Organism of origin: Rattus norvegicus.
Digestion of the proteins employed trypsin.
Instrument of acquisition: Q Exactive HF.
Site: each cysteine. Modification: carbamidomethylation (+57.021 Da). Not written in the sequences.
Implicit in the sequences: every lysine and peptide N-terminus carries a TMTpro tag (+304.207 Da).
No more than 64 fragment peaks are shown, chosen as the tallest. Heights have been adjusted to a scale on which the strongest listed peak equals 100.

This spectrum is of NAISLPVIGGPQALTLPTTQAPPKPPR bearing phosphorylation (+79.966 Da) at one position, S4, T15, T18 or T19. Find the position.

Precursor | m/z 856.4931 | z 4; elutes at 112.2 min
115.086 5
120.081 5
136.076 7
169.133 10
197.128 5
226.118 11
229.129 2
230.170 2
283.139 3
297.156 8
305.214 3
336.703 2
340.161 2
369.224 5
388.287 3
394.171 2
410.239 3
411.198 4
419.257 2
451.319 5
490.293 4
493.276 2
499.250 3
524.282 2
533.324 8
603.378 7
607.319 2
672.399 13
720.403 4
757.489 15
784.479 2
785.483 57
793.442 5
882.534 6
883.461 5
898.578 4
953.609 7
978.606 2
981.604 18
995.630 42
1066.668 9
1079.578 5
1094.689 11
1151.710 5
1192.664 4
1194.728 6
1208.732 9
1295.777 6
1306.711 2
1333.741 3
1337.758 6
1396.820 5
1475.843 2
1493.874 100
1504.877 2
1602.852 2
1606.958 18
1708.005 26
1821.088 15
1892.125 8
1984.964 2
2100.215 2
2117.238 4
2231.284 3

The answer is S4, corresponding to NAIS[Phospho]LPVIGGPQALTLPTTQAPPKPPR. y13 at 1708.005, y14 at 1821.088 and y15 at 1892.125 will fit S4 but will not fit T15. Placement on S4 fits y12 at 1606.958, y13 at 1708.005 and y14 at 1821.088; placement on T18 does not. Compatible with y12 at 1606.958, y13 at 1708.005 and y14 at 1821.088: S4. Not compatible: T19.

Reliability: near certain, 99%
Annotation:
ion	m/z
y3	369.22
y5	898.58
y6	995.63
y7	1066.67
y8	1194.73
y9	1295.78
y10	1396.82
y11	1493.87
y12	1606.96
y13	1708.01
y14	1821.09
y15	1892.13
y17	2117.24
y19	2231.28
b1	419.26
b2	490.29
b3	603.38
b5	883.46
b7	1079.58
b8	1192.66
b10	1306.71
b13	1602.85
y6-NH3	978.61
y17-NH3	2100.22
b4-H3PO4	672.40
b5-H3PO4	785.48
b6-H3PO4	882.53
b7-H3PO4	981.60
b8-H3PO4	1094.69
b9-H3PO4	1151.71
b10-H3PO4	1208.73
b13-H3PO4	1504.88
int(PV-CO)	169.13
int(PV)	197.13
int(PQ)	226.12
int(GPQ)	283.14
int(PQA)	297.16
int(GGPQ)	340.16
int(IS[Phospho]L)	394.17
int(PQAL)	410.24
int(PTTQA)	499.25
tag ion	305.21